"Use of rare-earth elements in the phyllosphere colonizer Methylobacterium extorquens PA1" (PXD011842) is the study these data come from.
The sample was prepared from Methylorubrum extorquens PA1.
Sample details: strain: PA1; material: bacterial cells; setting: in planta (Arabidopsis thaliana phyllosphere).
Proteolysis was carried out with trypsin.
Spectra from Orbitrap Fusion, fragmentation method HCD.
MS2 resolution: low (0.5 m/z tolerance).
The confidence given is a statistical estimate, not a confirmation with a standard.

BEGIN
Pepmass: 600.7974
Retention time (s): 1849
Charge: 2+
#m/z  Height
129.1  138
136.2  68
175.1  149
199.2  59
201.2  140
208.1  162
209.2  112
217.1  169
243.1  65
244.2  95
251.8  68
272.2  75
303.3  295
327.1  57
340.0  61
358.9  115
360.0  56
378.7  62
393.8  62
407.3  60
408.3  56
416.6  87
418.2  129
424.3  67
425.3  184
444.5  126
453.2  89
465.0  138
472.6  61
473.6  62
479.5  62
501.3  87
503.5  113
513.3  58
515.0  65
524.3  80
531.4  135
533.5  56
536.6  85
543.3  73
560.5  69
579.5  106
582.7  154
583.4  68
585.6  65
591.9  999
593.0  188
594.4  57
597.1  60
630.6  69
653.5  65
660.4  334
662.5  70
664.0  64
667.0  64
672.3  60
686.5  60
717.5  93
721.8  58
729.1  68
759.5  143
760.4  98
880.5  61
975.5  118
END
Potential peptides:
#1 QPSEVELDGAR: high
Chemical formula: C49H81N15O20; Cleavages seen: 7 of 10; From protein: NAD(P)H dehydrogenase (quinone) (Mext_4280, A9VY95); Position in protein: 174-184; Taxon: Methylorubrum extorquens; Neutral mass: 1199.580 Da; Residues whose order the peaks leave open: Q1-P2, S3-E4, G9-A10
Assignments: y1 = 175.1, b2-H2O = 208.1, y3 = 303.3, y4 = 418.2, b4-H2O = 424.3, b4-NH3 = 425.3, b5-NH3 = 524.3, y5 = 531.4, prec-H2O^2 = 591.9, y6 = 660.4, y7 = 759.5, b8-H2O = 880.5, y9 = 975.5